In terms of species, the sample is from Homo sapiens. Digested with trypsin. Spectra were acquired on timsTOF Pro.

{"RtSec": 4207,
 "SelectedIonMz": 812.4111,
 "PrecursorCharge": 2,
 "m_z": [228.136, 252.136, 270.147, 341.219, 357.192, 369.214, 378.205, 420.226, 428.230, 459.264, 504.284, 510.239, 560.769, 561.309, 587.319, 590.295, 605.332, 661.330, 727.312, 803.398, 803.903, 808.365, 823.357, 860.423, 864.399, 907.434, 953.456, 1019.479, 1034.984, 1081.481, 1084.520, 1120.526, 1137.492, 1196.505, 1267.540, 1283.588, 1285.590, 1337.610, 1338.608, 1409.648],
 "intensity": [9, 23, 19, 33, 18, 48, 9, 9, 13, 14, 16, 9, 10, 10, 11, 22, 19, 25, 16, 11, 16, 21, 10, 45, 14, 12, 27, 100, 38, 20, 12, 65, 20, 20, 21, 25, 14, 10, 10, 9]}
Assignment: LNLYTPVNEFEER
Conf.: 0.85
Molecular formula: C73H110N18O24 | Theoretical neutral mass: 1622.7940 Da | Bond coverage: 5 of 12 | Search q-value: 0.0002 | Protein match: Unconventional myosin-Va (MYO5A, Q9Y4I1) | Protein positions: 1783-1795 | Peptide ends: one end was not made by the enzyme | Order not shown by the fragments: L1-N2, P6-V7, N8-R13
Ions assigned:
  228.136 b2
  341.219 b3
  378.205 int. LYT
  504.284 b4
  510.239 y8²⁺
  560.769 y9²⁺
  587.319 b5-H2O
  605.332 b5
  803.398 prec-H2O²⁺
  803.903 prec-NH3²⁺
  823.357 y6
  1019.479 y8
  1120.526 y9
  1283.588 y10